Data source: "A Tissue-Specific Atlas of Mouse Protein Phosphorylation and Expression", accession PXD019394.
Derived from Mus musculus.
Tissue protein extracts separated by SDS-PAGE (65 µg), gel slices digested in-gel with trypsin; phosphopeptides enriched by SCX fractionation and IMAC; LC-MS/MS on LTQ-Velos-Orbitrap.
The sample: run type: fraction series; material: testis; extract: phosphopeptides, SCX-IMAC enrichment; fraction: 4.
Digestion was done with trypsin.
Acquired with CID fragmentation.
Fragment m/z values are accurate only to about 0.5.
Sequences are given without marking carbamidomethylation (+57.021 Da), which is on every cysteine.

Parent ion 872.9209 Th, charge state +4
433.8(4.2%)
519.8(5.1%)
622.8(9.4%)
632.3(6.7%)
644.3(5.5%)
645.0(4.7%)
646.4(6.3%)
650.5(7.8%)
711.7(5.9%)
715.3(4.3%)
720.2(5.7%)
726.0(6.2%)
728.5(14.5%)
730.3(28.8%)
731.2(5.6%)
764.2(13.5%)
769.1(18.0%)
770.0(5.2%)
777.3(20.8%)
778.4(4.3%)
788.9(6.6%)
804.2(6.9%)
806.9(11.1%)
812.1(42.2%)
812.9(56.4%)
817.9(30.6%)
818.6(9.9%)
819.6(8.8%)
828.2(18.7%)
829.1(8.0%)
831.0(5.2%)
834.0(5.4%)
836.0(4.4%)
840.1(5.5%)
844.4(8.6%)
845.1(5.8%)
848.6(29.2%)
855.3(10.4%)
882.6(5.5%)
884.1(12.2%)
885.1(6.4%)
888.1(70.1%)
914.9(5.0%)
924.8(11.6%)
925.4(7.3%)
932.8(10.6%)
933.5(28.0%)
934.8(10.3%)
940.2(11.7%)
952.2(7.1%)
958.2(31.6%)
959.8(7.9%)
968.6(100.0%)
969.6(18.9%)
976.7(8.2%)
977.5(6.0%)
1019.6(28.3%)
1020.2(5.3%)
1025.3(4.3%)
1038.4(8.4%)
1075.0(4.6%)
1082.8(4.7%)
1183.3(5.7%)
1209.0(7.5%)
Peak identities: 650.5 -> y5, 769.1 -> y13++, 932.8 -> y16++ +QIS, 968.6 -> y17++ +A, 817.9 -> y22+++, 888.1 -> y24+++ +PL, 958.2 -> y26+++ +PL, 715.3 -> b6, 925.4 -> b8 +LP, 1038.4 -> b9 +L, 812.9 -> b15++, 730.3 -> b7-H3PO4, 764.2 -> b15-H3PO4++, 828.2 -> b7 or b16-H3PO4++, 848.6 -> precursor-H3PO4++++, 731.2 -> b7-H3PO4 isotope
Interpretation: SVS[+79.9663]PS[+79.9663]PLPLSSNNIAQISNGQQLMSQPQLHR
Certainty: 50%
Lower-ranked matches: S[+79.9663]VS[+79.9663]PSPLPLSSNNIAQISNGQQLMSQPQLHR (confidence 15%); S[+79.9663]VSPS[+79.9663]PLPLSSNNIAQISNGQQLMSQPQLHR (confidence 10%)
Localization is not certain.